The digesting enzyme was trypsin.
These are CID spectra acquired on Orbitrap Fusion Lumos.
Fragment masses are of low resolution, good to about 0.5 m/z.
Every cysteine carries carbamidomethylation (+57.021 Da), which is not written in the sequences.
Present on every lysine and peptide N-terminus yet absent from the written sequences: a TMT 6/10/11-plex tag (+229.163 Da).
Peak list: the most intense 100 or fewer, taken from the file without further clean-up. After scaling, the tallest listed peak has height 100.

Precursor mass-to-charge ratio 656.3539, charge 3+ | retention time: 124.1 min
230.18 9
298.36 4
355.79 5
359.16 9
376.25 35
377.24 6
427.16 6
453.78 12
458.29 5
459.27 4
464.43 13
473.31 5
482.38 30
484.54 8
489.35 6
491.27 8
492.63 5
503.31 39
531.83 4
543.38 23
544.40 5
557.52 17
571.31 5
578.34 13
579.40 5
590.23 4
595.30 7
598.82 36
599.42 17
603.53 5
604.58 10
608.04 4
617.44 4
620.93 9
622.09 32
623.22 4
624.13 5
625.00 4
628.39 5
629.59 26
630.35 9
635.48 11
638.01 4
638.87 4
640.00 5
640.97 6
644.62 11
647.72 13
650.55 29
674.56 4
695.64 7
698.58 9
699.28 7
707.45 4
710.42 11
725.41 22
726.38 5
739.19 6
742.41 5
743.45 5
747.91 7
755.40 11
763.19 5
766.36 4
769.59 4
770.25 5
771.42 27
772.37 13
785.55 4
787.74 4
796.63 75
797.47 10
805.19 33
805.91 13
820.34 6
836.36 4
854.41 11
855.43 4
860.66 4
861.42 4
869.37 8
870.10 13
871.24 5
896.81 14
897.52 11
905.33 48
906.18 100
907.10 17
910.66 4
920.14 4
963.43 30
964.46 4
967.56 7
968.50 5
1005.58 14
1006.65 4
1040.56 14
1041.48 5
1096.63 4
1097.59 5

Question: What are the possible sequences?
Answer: EALIDRGEEFSDK
Conf.: 99%
Alternatives: none close

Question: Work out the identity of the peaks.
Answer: 376.25: y1; 491.27: y2; 578.34: y3; 725.41: y4; 854.41: y5; 1040.56: y7; 598.82: y8++; 769.59: y11++; 805.19: y12++; 359.16: b1; 543.38: b3; 771.42: b5; 464.43: b6++; 557.52: b8++; 622.09: b9++; 796.63: b12++; 473.31: y2-H2O; 650.55: precursor-H2O+++; 377.24: y1 isotope; 544.40: b3 isotope; 579.40: y3 isotope; 726.38: y4 isotope; 772.37: b5 isotope; 855.43: y5 isotope; 1041.48: y7 isotope

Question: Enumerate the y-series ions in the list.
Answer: y1, y2, y3, y4, y5, y7, y8, y11 and y12.

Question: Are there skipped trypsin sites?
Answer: 1, on the C-terminal side of R6.

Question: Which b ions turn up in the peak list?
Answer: b1, b3, b5, b6, b8, b9 and b12.